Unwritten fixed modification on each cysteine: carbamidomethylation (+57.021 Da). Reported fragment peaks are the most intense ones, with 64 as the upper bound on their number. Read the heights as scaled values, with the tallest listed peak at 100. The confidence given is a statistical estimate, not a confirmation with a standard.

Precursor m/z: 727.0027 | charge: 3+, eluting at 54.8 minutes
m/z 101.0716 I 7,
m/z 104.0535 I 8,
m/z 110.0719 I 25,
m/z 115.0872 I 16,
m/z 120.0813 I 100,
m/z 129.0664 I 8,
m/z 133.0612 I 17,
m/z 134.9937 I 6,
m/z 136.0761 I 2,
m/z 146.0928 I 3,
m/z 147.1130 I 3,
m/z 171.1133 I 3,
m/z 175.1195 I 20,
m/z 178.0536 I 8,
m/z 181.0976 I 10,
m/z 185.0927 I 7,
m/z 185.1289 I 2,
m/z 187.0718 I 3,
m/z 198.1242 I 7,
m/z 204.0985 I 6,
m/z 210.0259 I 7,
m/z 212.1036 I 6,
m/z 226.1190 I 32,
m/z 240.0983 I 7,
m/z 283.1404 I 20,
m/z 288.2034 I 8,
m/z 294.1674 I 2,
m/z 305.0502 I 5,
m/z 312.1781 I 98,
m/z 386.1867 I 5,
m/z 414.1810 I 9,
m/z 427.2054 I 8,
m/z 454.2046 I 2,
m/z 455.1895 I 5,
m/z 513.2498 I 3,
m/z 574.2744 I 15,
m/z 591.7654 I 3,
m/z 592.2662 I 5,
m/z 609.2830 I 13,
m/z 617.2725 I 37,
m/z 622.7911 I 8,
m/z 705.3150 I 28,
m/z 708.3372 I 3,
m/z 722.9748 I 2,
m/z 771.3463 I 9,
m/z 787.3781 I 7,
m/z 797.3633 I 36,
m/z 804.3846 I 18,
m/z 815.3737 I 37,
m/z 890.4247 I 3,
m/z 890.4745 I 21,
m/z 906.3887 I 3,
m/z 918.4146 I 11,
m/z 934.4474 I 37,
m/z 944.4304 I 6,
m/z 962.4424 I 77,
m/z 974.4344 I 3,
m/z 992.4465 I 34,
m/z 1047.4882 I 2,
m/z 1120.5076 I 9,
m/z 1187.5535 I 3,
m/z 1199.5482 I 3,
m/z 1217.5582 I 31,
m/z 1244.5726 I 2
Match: RAEMEPTFPQGMVMFN[+0.9840]HR - 0.99
Modifications: deamidation on N16
Monoisotopic mass: 2177.9809 Da
Error: +2.5 ppm
Organism: Homo sapiens
Neutral mass: 2177.986 Da
Marked peaks: 120.0813 (imm F), 312.1781 (y2), 962.4424 (b8), 934.4474 (a8), 617.2725 (b5), 815.3737 (b7), 797.3633 (b7-H2O), 992.4465 (y8), 226.1190 (PQ internal), 1217.5582 (y10), 705.3150 (y5), 110.0719 (imm H), 175.1195 (y1), 283.1404 (PQG internal), 804.3846 (y6), 574.2744 (y4), 609.2830 (y10²⁺), 1120.5076 (y9), 414.1810 (PQGM internal), 104.0535 (imm M), 427.2054 (y3), 622.7911 (b11²⁺), 787.3781 (a7), 198.1242 (PQ-CO internal), 101.0716 (imm Q), 944.4304 (b8-H2O), 513.2498 (PQGMV internal), 1187.5535 (b10), 294.1674 (y2-H2O), 1244.5726 (b11)

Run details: Organism: Homo sapiens. Experimental condition: strain: U2OS; material: cells; method: Q Exactive HF; fraction: F2. Enzyme: trypsin. Ions fragmented via HCD.